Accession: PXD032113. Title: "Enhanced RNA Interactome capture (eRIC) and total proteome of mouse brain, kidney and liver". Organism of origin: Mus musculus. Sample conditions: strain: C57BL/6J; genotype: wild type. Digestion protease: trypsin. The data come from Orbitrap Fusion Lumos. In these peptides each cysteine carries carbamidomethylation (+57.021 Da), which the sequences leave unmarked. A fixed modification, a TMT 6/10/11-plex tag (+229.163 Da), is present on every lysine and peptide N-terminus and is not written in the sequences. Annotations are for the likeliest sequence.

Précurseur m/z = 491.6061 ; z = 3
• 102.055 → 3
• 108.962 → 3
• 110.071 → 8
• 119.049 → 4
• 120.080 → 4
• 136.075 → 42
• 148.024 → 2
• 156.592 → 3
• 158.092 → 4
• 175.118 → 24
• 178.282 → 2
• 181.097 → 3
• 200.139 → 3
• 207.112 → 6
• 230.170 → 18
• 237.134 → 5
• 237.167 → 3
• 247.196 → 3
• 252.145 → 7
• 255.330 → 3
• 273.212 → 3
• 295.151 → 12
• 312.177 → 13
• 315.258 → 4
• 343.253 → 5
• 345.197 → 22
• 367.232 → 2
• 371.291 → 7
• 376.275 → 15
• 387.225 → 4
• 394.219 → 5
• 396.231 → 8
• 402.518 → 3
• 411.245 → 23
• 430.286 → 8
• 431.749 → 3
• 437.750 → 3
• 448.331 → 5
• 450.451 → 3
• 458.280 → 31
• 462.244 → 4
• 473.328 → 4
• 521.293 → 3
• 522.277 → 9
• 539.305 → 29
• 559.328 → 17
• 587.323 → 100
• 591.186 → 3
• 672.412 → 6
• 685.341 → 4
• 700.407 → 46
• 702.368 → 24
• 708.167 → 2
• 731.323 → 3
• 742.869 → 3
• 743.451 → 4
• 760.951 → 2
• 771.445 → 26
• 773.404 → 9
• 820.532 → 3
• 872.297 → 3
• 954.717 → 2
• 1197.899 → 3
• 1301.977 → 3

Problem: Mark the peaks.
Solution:
587.323: b3
700.407: b4
136.075: immonium Y
458.280: b2
539.305: y4
771.445: b5
702.368: y5
175.118: y1
411.245: y3
345.197: b1
230.170: whole tag
559.328: a3
312.177: y2
295.151: y2-17
773.404: y6
522.277: y4-17
430.286: a2
110.071: immonium H
672.412: a4
394.219: y3-17
237.134: int. VH
685.341: y5-17
743.451: a5
158.092: y1-17
521.293: y4-18
156.592: y2^2
102.055: immonium E

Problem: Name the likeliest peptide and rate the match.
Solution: DLELAYQVHR [0.99]

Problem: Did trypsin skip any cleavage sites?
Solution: Zero missed sites.

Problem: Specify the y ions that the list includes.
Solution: y1, y2, y3, y4, y5 and y6.

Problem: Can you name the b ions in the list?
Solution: b1, b2, b3, b4 and b5.

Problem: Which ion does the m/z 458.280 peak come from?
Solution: The annotation at m/z 458.280 is b2, which stands for the first 2 residues (DL), charge 1+.